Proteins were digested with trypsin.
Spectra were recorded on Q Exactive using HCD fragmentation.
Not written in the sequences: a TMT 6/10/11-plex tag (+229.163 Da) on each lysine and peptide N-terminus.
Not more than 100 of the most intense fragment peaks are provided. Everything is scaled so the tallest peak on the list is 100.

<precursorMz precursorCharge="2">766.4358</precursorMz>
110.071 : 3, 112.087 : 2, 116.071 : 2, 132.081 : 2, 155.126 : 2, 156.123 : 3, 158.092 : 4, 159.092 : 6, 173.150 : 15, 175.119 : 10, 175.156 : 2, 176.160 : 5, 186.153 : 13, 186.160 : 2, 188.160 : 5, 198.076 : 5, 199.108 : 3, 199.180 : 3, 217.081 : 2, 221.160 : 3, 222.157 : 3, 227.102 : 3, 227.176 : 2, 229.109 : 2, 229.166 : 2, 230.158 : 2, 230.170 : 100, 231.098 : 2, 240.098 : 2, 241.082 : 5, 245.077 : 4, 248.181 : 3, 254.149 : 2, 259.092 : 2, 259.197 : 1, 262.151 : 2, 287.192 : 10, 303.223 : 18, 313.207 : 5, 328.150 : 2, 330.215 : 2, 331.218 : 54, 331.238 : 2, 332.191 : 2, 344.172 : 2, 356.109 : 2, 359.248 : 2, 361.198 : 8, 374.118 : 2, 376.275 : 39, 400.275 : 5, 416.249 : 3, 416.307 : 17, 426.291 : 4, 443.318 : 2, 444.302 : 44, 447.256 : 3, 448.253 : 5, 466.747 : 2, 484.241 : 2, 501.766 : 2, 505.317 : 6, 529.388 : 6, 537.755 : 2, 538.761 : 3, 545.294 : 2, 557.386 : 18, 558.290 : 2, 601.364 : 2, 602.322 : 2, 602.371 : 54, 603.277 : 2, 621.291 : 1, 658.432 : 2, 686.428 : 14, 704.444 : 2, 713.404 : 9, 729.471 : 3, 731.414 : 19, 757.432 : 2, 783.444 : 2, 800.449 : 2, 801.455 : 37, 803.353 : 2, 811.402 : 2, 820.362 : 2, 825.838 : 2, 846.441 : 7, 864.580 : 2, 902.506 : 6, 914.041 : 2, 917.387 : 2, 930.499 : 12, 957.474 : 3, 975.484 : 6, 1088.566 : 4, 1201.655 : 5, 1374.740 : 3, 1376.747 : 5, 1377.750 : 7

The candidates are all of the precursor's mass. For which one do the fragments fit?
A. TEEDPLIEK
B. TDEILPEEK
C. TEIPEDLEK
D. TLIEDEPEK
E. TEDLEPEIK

D fits best. How many b and y ions match? 4 for A, 6 for B, 4 for C, 14 for D and 3 for E.

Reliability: high
Explained peaks: y1 = 376.28, y2 = 505.32, y3 = 602.37, y4 = 731.41, y5 = 846.44, y6 = 975.48, y7 = 1088.57, y8 = 1201.66, b1 = 331.22, b2 = 444.30, b3 = 557.39, b4 = 686.43, b5 = 801.46, b6 = 930.50, y1-NH3 = 359.25, y4-H2O = 713.40, y6-H2O = 957.47, b2-H2O = 426.29, b5-H2O = 783.44, a1 = 303.22, a2 = 416.31, a3 = 529.39, a4 = 658.43, a6 = 902.51, precursor-H2O++ = 757.43, internal EP-CO = 199.11, internal LI-CO = 199.18, internal ED-CO = 217.08, internal EP = 227.10, internal LI = 227.18, internal ED = 245.08, internal EDE-H2O = 356.11, internal EDE = 374.12, tag ion = 230.17